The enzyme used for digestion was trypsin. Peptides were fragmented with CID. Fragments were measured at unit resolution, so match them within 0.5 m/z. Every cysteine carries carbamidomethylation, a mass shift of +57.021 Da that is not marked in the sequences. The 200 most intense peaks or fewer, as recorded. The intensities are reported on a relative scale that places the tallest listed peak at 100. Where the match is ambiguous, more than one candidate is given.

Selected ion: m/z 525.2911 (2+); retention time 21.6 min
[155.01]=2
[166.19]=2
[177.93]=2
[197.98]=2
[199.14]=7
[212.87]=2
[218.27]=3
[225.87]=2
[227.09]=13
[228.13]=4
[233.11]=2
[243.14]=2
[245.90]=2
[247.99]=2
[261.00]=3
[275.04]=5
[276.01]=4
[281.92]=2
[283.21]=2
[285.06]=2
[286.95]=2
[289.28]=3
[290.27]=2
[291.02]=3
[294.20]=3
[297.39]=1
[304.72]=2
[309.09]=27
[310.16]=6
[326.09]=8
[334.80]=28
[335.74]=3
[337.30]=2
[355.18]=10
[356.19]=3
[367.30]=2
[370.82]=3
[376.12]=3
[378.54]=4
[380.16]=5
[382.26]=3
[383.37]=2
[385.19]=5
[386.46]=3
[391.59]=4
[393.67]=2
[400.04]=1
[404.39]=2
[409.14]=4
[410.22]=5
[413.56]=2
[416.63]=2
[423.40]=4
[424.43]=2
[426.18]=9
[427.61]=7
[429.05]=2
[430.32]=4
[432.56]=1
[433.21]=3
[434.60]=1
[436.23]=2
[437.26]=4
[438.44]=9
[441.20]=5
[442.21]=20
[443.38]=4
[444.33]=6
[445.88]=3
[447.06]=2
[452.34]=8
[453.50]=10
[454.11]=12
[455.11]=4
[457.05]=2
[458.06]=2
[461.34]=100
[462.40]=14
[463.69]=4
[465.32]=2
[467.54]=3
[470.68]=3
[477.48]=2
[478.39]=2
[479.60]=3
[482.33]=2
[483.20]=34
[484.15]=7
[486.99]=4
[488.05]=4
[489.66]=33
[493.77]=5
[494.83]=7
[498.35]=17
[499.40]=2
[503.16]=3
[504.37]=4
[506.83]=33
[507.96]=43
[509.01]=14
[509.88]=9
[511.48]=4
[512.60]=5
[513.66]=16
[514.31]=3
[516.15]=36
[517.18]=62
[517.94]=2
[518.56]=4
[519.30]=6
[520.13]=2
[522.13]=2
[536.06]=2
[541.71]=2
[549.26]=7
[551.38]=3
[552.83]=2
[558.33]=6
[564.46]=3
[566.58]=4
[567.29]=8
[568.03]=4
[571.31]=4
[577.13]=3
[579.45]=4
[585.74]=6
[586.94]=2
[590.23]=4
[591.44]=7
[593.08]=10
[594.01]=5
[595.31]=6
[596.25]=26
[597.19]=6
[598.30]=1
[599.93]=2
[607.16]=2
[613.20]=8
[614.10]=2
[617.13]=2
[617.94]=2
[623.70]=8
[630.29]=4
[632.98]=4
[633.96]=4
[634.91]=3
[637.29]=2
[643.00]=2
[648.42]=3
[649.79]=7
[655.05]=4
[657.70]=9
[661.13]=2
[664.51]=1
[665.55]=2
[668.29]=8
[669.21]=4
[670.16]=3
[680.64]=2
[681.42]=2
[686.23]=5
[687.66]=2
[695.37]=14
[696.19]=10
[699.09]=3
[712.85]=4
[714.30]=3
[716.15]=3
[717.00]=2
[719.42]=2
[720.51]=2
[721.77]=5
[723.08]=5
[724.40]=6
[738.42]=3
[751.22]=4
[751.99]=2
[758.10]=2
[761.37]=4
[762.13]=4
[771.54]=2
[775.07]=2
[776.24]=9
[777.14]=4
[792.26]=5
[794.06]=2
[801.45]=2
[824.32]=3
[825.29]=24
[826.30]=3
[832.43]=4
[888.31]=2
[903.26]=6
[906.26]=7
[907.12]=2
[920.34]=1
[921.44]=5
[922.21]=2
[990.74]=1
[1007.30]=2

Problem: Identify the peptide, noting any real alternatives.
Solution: AGPEVLGHAAK - very high, 99%

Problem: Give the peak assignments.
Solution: 426.18 -> y4, 483.20 -> y5, 596.25 -> y6, 695.37 -> y7, 921.44 -> y9, 461.34 -> y9++, 489.66 -> y10++, 355.18 -> b4, 454.11 -> b5, 567.29 -> b6, 761.37 -> b8, 832.43 -> b9, 549.26 -> b6-H2O, 516.15 -> precursor-H2O++, 517.18 -> precursor-NH3++, 356.19 -> b4 M+1, 455.11 -> b5 M+1, 484.15 -> y5 M+1, 597.19 -> y6 M+1

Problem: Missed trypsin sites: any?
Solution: No, none.

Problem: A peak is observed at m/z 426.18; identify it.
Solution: The identity of the m/z 426.18 peak is y4: the last 4 residues (HAAK), charge 1+.

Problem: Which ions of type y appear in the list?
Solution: y4, y5, y6, y7, y9 and y10.